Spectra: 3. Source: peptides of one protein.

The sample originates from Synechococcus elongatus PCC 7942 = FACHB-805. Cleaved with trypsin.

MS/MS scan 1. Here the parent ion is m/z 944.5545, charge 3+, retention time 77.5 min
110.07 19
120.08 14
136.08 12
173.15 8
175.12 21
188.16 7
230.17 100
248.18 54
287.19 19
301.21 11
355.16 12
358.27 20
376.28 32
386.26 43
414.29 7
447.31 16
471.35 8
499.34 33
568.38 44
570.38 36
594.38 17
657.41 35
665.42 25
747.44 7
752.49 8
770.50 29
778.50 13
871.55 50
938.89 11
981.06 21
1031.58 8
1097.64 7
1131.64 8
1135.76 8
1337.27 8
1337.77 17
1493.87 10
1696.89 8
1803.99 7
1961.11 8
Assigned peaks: y1 = 376.28, y2 = 447.31, y3 = 594.38, y4 = 665.42, y5 = 778.50, y6 = 1135.76, y6^2 = 568.38, y9 = 1493.87, y9^2 = 747.44, y13 = 1961.11, y13^2 = 981.06, y14^2 = 1031.58, y16^2 = 1131.64, b1 = 287.19, b2 = 386.26, b3 = 499.34, b4 = 570.38, b5 = 657.41, b6 = 770.50, b7 = 871.55, b9 = 1097.64, b14 = 1696.89, b6-18 = 752.49, a2 = 358.27, a3 = 471.35, precursor-17^3 = 938.89, int PEQ = 355.16, F immonium = 120.08, cleaved tag = 230.17
Putative IDs:
  [+229.1629]-GVLASLTPEQINEDK[+229.1629]IAFAK[+229.1629] [99%]

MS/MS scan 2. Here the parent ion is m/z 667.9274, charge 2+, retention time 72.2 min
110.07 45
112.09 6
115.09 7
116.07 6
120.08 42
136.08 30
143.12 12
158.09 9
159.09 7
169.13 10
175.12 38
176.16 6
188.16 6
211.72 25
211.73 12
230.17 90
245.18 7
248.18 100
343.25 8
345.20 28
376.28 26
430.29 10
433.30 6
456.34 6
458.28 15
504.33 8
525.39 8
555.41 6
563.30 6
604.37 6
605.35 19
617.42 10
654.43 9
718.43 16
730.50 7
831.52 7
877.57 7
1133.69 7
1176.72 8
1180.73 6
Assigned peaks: y1 = 376.28, y2 = 504.33, y3 = 617.42, y4 = 730.50, y5 = 877.57, b1 = 345.20, b2 = 458.28, b3 = 605.35, b4 = 718.43, b5 = 831.52, a2 = 430.29, F immonium = 120.08, cleaved tag = 230.17
Putative IDs:
  [+229.1629]-DIFLLQK[+229.1629] [99%]

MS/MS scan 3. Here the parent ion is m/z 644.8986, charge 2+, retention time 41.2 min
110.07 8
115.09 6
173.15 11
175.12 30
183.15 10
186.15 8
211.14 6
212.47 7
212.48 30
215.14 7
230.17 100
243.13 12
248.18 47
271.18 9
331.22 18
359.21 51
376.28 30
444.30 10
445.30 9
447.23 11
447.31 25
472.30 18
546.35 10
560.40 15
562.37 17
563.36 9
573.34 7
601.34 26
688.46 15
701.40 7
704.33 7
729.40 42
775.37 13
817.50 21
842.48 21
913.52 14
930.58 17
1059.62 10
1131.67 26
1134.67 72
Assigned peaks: y1 = 376.28, y2 = 447.31, y3 = 560.40, y4 = 688.46, y5 = 817.50, y6 = 930.58, b1 = 359.21, b2 = 472.30, b3 = 601.34, b4 = 729.40, b5 = 842.48, b6 = 913.52, a1 = 331.22, a2 = 444.30, a3 = 573.34, a4 = 701.40, int IE-28 = 215.14, int IE = 243.13, cleaved tag = 230.17
Putative IDs:
  [+229.1629]-EIEQIAK[+229.1629] [99%]

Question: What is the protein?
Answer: Band 7 protein (SEA0027, Q54704).

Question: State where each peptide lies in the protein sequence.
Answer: EIEQIAK (126-132), GVLASLTPEQINEDKIAFAK (141-160), DIFLLQK (345-351).

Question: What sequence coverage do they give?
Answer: They cover 8% of the protein, 34 of its 414 residues.